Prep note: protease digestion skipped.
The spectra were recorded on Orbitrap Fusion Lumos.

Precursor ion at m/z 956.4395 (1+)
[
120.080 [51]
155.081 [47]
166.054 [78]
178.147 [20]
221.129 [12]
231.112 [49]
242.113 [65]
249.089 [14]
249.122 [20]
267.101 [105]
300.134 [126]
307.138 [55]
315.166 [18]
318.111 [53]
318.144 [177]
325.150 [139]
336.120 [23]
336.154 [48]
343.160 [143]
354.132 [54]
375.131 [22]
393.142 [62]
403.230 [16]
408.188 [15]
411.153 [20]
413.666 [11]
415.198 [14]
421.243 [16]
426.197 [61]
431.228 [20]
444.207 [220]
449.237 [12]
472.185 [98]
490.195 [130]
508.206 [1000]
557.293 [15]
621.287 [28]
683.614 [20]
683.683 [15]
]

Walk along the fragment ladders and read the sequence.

The precursor, m/z 956.4395 with charge state 1+, has neutral mass 955.432 Da.

y ladder as read from the C-terminus, with water plus a proton (19.018) as the base:
y1 166.054: +147.036 = M(+15.99)
y2 267.101: +101.047 = T
y3 354.132: +87.031 = S
y4 411.153: +57.021 = G
y5 508.206: +97.053 = P
y6 621.287: +113.081 = L/I
What is left from the last y ion to MH+: 335.15 = an unresolved gap

Here is the b series, read from the N-terminus and starting from a proton (1.007):
b2 249.122: +248.115 = possibly F + T (order not shown)
b3 336.154: +87.032 = S
b4 449.237: +113.083 = L/I

So far the sequence reads <gap 248.115>SLPGSTM[Oxidation], with masses in place of the unread parts. I and L are not distinguished.

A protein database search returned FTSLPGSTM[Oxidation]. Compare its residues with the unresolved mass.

FT weighs 248.116, for the gap of 248.115.
The peptide's calculated mass is 955.432 Da.

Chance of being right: 99%
Marked peaks:
y1 166.05
y2 267.10
y3 354.13
y4 411.15
y5 508.21
y6 621.29
b2 249.12
b3 336.15
b4 449.24
y2-H2O 249.09
y3-H2O 336.12
y4-H2O 393.14
y5-CH4SO 444.21
y5-H2O 490.20
y6-CH4SO 557.29
b4-H2O 431.23
a2 221.13
a4 421.24
PG internal 155.08
PGS internal 242.11
PGST internal 343.16
F immonium 120.08